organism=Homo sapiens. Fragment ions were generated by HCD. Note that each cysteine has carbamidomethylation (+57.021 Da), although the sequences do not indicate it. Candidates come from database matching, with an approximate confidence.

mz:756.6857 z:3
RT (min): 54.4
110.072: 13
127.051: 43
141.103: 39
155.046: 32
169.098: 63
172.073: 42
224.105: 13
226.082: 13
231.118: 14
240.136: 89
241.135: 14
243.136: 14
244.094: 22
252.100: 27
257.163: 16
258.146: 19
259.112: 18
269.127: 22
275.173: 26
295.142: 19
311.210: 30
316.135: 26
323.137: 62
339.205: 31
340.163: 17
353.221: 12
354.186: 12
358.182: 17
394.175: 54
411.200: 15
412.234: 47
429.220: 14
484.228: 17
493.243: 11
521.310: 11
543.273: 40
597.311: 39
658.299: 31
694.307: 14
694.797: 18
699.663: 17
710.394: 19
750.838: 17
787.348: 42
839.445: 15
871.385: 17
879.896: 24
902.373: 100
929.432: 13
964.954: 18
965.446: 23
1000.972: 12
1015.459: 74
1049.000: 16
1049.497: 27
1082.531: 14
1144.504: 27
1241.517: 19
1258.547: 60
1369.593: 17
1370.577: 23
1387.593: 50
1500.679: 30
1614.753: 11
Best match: [+42.0106]-NPAAVCLLENELDEDMHQK, probability 0.99
Precursor error: +6.8 ppm; Bond coverage: 11 of 18; Source protein: Phenazine biosynthesis-like domain-containing protein (PBLD, P30039); Protein positions: 19-37; Taxon: Homo sapiens; Precursor neutral mass: 2267.035 Da; Order not shown by the fragments: N1-L7, Q18-K19
Fragment matches: y2 = 275.173, y3 = 412.234, y4 = 543.273, y5 = 658.299, y6 = 787.348, y6^2+ = 394.175, y7 = 902.373, y8 = 1015.459, y9 = 1144.504, y10 = 1258.547, y11 = 1387.593, y11^2+ = 694.307, y12 = 1500.679, y12^2+ = 750.838, y2-H2O = 257.163, y2-NH3 = 258.146, y10-NH3 = 1241.517, y11-H2O = 1369.593, y11-NH3 = 1370.577, internal-PAA = 240.136, internal-PAAV = 339.205, imm. H = 110.072